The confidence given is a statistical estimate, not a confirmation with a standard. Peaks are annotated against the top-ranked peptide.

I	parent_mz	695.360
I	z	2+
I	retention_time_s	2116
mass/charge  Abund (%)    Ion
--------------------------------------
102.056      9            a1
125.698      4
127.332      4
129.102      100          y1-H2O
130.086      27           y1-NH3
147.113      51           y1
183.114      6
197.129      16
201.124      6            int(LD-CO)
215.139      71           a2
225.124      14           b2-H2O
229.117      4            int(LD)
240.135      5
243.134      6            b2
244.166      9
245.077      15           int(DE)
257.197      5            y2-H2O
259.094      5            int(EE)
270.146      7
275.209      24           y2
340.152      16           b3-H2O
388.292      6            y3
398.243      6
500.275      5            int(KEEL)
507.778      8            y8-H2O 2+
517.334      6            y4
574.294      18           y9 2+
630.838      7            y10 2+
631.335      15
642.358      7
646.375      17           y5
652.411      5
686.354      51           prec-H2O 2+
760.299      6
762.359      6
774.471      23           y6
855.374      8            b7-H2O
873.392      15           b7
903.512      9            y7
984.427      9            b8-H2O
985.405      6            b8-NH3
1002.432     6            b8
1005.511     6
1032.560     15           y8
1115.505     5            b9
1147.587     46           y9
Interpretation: ELDEEKEELKK - near certain
Molecular formula: C59H100N14O24
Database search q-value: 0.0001
Observed mass: 1388.705 Da

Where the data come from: Digestion of the proteins employed trypsin. Acquisition instrument: Q Exactive.